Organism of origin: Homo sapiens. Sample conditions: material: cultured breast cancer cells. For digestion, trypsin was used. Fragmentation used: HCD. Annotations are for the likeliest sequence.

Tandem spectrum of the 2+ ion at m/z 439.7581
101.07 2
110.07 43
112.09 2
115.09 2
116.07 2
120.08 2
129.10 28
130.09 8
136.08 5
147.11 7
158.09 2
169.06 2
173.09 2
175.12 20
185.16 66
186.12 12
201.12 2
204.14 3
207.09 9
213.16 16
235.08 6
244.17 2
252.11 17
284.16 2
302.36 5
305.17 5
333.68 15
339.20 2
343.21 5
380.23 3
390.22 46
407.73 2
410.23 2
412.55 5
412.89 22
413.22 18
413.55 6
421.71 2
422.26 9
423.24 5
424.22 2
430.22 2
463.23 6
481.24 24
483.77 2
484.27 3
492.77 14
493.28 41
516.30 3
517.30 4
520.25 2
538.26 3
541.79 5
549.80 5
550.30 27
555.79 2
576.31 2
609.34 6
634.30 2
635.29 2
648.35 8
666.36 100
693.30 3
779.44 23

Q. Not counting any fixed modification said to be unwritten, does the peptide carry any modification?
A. No, none.

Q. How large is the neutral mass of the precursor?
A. Computed: 877.502 Da. Method: (m/z − 1.00728) × 2.

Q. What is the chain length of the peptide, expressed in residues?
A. It contains 9 residues.

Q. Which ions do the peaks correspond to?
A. y1-H2O = 129.10; y1-NH3 = 130.09; Y immonium = 136.08; y1 = 147.11; a2 = 185.16; y2-H2O = 186.12; y2 = 204.14; b2 = 213.16; y6 2+ = 305.17; y7 2+ = 333.68; y8 2+ = 390.22; y4 = 424.22; y5 = 481.24; y6 = 609.34; y7 = 666.36; y8 = 779.44

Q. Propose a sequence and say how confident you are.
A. VLGKGGYGK
Estimated probability: 0.99